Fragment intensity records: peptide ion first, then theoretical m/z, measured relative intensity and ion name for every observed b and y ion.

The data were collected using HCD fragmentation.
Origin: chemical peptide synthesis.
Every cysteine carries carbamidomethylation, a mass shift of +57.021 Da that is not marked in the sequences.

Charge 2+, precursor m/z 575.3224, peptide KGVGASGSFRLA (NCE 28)
285.192 200 b3
474.257 200 b10^2
650.362 200 y6
737.394 599 y7
865.453 799 y9
964.521 200 y10
1021.543 999 y11

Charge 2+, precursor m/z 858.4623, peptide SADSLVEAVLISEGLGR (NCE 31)
159.076 80 b2
175.119 60 y1
232.140 60 y2
274.103 140 b3
345.224 30 y3
361.135 150 b4
402.246 200 y4
474.219 140 b5
531.289 290 y5
573.288 50 b6
618.321 480 y6
702.330 40 b7
731.405 380 y7
773.368 130 b8
844.489 629 y8
872.436 90 b9
943.557 430 y9
985.520 30 b10
1014.594 500 y10
1143.637 999 y11
1242.705 719 y12
1355.789 100 y13
1442.821 40 y14
1557.848 30 y15

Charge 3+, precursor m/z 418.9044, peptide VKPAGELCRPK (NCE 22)
228.171 70 b2
430.226 10 y7^2
465.745 20 y8^2
514.271 999 y9^2
560.297 20 y4
578.319 20 y10^2
859.445 30 y7
930.483 10 y8

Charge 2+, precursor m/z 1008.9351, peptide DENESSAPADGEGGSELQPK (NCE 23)
244.166 330 y2
245.077 10 b2
359.120 20 b3
372.224 80 y3
485.308 30 y4
488.162 110 b4
575.194 80 b5
614.351 20 y5
642.807 30 y13^2
662.226 60 b6
678.326 20 y14^2
701.383 20 y6
733.263 330 b7
758.404 20 y7
765.358 20 y16^2
815.426 120 y8
829.879 30 y17^2
886.900 70 y18^2
901.353 30 b9
944.468 20 y9
1001.490 110 y10
1016.380 40 b10
1116.517 70 y11
1187.554 30 y12
1202.444 40 b12
1284.607 999 y13
1355.644 130 y14
1442.676 70 y15
1529.708 50 y16
1645.646 20 b17
1773.705 40 b18

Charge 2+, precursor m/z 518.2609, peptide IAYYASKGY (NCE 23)
182.081 360 y1
185.128 629 b2
239.103 210 y2
348.192 230 b3
367.198 50 y3
426.200 470 y7^2
427.724 20 b8^2
454.230 150 y4
461.719 40 y8^2
511.255 20 b4
525.267 460 y5
582.292 30 b5
688.330 609 y6
797.419 30 b7
851.393 999 y7
854.441 140 b8
922.430 400 y8